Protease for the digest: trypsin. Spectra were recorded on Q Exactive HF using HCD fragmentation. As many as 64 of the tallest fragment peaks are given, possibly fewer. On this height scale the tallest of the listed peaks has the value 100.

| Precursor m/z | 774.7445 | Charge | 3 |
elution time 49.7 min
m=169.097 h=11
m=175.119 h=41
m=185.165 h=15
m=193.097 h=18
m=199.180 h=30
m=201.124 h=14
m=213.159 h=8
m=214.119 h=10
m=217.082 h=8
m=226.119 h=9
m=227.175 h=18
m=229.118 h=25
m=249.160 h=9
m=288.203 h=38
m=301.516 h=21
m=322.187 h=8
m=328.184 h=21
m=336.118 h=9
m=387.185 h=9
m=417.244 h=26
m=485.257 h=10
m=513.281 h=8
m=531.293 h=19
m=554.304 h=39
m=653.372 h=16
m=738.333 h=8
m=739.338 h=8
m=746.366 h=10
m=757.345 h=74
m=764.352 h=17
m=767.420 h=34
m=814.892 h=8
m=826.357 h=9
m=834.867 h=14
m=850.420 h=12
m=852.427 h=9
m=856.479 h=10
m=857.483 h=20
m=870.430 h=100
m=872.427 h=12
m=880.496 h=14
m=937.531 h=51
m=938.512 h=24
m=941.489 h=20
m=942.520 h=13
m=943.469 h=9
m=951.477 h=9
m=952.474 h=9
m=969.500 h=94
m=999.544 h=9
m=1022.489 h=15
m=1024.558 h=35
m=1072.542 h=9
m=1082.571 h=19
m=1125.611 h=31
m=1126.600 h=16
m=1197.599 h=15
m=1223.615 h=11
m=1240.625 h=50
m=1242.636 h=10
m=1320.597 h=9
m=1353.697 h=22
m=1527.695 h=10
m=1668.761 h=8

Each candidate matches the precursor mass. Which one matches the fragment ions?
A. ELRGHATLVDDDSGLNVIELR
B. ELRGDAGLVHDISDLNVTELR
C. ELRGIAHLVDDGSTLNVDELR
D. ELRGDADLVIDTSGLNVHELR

Chosen: D (ELRGDADLVIDTSGLNVHELR). How many b and y ions match? 3 for A, 3 for B, 3 for C and 18 for D.

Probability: 0.99
Ions assigned:
175.119: y1
288.203: y2
417.244: y3
554.304: y4
653.372: y5
767.420: y6
880.496: y7
937.531: y8
1024.558: y9
1125.611: y10
1240.625: y11
1353.697: y12
757.345: b7
870.430: b8
969.500: b9
485.257: b9++
1082.571: b10
1197.599: b11
1223.615: y11-NH3
739.338: b7-H2O
852.427: b8-H2O
951.477: b9-H2O
952.474: b9-NH3
185.165: internal LV-CO
201.124: internal DL-CO
213.159: internal LV
214.119: internal NV
217.082: internal DT
229.118: internal DL
328.184: internal DLV